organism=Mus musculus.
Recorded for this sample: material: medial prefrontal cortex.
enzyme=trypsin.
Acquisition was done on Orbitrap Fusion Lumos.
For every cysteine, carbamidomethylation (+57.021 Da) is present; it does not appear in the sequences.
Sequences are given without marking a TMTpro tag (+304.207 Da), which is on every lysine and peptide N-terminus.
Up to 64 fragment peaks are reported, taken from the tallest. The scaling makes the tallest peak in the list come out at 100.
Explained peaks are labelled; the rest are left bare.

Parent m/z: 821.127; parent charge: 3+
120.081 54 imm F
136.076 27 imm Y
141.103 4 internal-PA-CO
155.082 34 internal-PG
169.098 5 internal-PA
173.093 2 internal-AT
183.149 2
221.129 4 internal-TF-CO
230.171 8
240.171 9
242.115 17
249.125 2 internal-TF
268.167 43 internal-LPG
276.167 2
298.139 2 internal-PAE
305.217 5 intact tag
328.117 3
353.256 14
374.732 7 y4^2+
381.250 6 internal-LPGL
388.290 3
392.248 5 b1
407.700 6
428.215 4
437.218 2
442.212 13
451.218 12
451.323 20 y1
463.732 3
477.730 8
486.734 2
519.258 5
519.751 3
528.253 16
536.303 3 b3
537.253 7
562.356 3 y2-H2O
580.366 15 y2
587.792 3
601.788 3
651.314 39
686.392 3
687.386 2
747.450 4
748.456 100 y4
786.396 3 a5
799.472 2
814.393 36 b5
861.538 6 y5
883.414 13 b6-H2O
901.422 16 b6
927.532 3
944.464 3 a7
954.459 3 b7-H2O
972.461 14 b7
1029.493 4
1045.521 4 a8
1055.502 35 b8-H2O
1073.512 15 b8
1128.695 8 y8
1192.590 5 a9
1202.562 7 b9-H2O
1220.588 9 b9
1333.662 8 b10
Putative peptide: SSGDYSATFLPGLIPAEK, confident
PTMs: only the fixed ones
Elemental formula: C100[13C]14H179N21[15N]4O34
Calculated monoisotopic mass: 2460.3397 Da
Explained intensity: 72%
Bonds covered: 12 of 17
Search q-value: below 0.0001
Species: Mus musculus
Precursor neutral mass: 2460.359 Da
Order not shown by the fragments: S2-G3, D4-Y5, P11-L13, P15-A16